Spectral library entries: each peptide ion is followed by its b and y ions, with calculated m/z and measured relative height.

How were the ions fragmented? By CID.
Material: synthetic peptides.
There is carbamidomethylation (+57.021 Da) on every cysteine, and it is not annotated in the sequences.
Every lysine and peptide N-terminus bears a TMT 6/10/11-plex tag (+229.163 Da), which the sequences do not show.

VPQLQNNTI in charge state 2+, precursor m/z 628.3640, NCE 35
[233.1496]=46 "y2"
[329.2386]=837 "b1"
[347.1925]=23 "y3"
[461.2354]=139 "y4"
[554.3500]=465 "b3"
[589.2940]=139 "y5"
[667.4340]=186 "b4"
[702.3781]=163 "y6"
[795.4926]=302 "b5"
[909.5355]=116 "b6"
[927.4894]=999 "y8"
[1023.5784]=163 "b7"

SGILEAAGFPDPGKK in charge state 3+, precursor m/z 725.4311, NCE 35
[367.2704]=10 "y2²⁺"
[376.2757]=20 "y1"
[444.3076]=999 "y4²⁺"
[487.3078]=30 "b3"
[550.3474]=40 "y6²⁺"
[600.3918]=20 "b4"
[623.8817]=20 "y7²⁺"
[652.3923]=10 "y8²⁺"
[687.9109]=20 "y9²⁺"
[729.4344]=40 "b5"
[733.5336]=40 "y2"
[800.4716]=30 "b6"
[844.4928]=20 "y12²⁺"
[871.5087]=40 "b7"
[887.6078]=60 "y4"
[900.0088]=20 "b14²⁺"
[928.5301]=50 "b8"
[929.5456]=30 "y14²⁺"
[1075.5985]=60 "b9"
[1099.6876]=30 "y6"
[1287.6782]=200 "b11"

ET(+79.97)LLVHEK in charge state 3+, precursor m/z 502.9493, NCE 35
[321.6923]=999 "y3²⁺"
[359.2128]=50 "b1"
[371.2265]=280 "y4²⁺"
[376.2757]=430 "y1"
[427.7685]=160 "y5²⁺"
[484.3105]=519 "y6²⁺"
[505.3183]=110 "y2"
[540.2268]=70 "b2"
[566.2861]=80 "b7²⁺"
[574.8175]=10 "y7²⁺"
[642.3773]=270 "y3"
[653.3109]=70 "b3"
[741.4457]=30 "y4"
[766.3950]=220 "b4"
[865.4634]=240 "b5"

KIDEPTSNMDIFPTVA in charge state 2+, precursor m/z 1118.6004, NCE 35
[387.2238]=30 "y4"
[534.2922]=40 "y5"
[587.4281]=20 "b1"
[672.3822]=50 "b8²⁺"
[700.5121]=10 "b2"
[737.9024]=50 "b9²⁺"
[795.4159]=749 "b10²⁺"
[815.5391]=240 "b3"
[851.9579]=699 "b11²⁺"
[925.4921]=999 "b12²⁺"
[944.5817]=70 "b4"
[974.0185]=30 "b13²⁺"
[1024.5424]=70 "b14²⁺"
[1074.0765]=40 "b15²⁺"
[1142.6821]=10 "b6"
[1292.6191]=10 "y12"
[1343.7571]=20 "b8"
[1421.6617]=20 "y13"
[1474.7976]=30 "b9"
[1589.8246]=50 "b10"
[1702.9086]=120 "b11"
[1849.9771]=150 "b12"

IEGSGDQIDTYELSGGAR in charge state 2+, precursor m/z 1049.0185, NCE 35
[303.1775]=10 "y3"
[343.2543]=180 "b1"
[360.1990]=20 "y4"
[447.2310]=60 "y5"
[472.2969]=230 "b2"
[529.3184]=70 "b3"
[560.3151]=200 "y6"
[616.3503]=90 "b4"
[655.3228]=20 "y12²⁺"
[673.3718]=50 "b5"
[689.3577]=80 "y7"
[788.3987]=959 "b6"
[852.4210]=60 "y8"
[877.8950]=10 "y17²⁺"
[916.4573]=190 "b7"
[953.4687]=999 "y9"
[1029.5414]=160 "b8"
[1068.4956]=160 "y10"
[1144.5684]=899 "b9"
[1181.5797]=100 "y11"
[1245.6160]=40 "b10"
[1309.6383]=569 "y12"
[1408.6793]=80 "b11"
[1424.6652]=50 "y13"
[1481.6866]=100 "y14"
[1537.7219]=150 "b12"
[1568.7188]=50 "y15"
[1625.7401]=270 "y16"
[1650.8060]=80 "b13"
[1737.8380]=110 "b14"
[1754.7827]=130 "y17"
[1922.9181]=80 "b17"